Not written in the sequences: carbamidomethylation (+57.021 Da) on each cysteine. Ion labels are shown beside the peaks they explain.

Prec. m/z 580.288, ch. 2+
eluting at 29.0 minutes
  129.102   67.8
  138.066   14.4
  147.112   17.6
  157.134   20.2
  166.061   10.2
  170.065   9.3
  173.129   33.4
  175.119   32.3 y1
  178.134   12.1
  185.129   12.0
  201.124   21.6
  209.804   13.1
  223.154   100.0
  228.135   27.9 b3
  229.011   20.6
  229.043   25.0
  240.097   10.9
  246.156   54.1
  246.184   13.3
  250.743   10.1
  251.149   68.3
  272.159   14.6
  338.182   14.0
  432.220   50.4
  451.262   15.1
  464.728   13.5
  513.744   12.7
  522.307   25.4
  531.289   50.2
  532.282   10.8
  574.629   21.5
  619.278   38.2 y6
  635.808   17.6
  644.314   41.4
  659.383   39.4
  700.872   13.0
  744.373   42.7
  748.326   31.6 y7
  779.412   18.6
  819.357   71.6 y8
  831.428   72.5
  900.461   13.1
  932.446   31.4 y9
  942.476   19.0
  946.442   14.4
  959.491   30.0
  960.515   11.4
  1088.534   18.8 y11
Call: AGVLAEGDNASR (prob. 99%)
Theoretical neutral mass: 1158.5629 Da | Intensity explained: 19% | Backbone bonds with an ion: 6 of 11 | Source protein: PH and SEC7 domain-containing protein 2 (PSD2, Q9BQI7) | Location: 101-112 | Organism: Homo sapiens
Further peaks fit a co-eluting peptide: HLSIAQEQGDKVGEAR, 3+, precursor 579.97. Ions: 246.156 y2 | 251.149 b2 | 338.182 b3 | 432.220 y4 | 522.307 b5 | 531.289 y5 | 659.383 y6 | 831.428 y8 | 959.491 y9

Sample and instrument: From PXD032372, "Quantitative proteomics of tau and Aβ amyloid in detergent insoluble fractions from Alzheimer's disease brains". Organism of origin: Homo sapiens. Conditions of this sample: material: frontal cortex; clinical group: Alzheimer's disease. The digestion used trypsin. Precursors were fragmented using HCD; instrument: Orbitrap Eclipse.